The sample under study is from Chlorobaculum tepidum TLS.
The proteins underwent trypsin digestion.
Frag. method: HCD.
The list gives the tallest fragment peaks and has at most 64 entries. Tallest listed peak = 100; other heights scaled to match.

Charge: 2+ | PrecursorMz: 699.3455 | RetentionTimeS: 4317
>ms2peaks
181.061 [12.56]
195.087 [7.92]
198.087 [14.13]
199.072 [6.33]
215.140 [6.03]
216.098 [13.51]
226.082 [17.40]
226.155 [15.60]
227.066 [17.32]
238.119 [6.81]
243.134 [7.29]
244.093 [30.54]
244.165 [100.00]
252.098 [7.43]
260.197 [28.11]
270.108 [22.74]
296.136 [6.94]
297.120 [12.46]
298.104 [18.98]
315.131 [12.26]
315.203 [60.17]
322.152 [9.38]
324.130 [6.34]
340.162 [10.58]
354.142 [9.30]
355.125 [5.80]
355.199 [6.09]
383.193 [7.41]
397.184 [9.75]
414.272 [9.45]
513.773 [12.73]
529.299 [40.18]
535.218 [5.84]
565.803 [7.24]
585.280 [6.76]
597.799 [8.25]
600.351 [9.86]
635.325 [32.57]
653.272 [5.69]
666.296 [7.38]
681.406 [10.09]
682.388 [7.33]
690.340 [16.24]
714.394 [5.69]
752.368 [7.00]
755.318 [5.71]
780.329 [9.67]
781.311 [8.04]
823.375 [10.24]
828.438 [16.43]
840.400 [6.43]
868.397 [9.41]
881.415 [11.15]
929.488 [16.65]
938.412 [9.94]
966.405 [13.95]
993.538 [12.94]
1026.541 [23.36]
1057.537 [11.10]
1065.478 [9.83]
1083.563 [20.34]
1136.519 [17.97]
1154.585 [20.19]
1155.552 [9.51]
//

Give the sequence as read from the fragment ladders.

The precursor ion (m/z 699.3455, charge 2+) has a neutral mass of 1396.676 Da.

y ions read from the C-terminal end; the starting point is water plus a proton (19.018):
y2 244.165: +225.147 = a gap (could be K + P, in either order)
y3 315.203: +71.038 = A
y4 414.272: +99.069 = V
y5 600.351: +186.079 = W
y6 714.394: +114.043 = N
y7 828.438: +114.044 = N
y8 929.488: +101.050 = T
y9 1026.541: +97.053 = P
y10 1083.563: +57.022 = G
MH+ - last y ion: 314.12 = a gap (could be Q + W, in either order)

b ions, from the N-terminus, starting at a proton (1.007):
b2 244.093: +243.086 = a gap (could be D + Q, or E + N, or G + W, in either order)
b3 315.131: +71.038 = A

Partial sequence: <243.086>AGPTNNWVA<225.147>.

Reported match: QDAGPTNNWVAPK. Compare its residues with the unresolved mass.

Gap 243.086 -> QD (243.086)
Gap 225.147 -> PK (225.148)
Its calculated mass is 1396.674 Da, and the precursor gives 1396.676.

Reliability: 0.99
Assigned peaks:
a2 216.098
b2-H2O 226.082
y2-H2O 226.155
b2-NH3 227.066
b2 244.093
y2 244.165
b3-H2O 297.120
b3-NH3 298.104
b3 315.131
y3 315.203
b4-H2O 354.142
b4-NH3 355.125
y4 414.272
y9++ 513.773
y5 600.351
precursor-H2O++ 690.340
y6 714.394
b8-H2O 780.329
b8-NH3 781.311
y7 828.438
y8 929.488
b9-H2O 966.405
y9 1026.541
b10-H2O 1065.478
y10 1083.563
b11-H2O 1136.519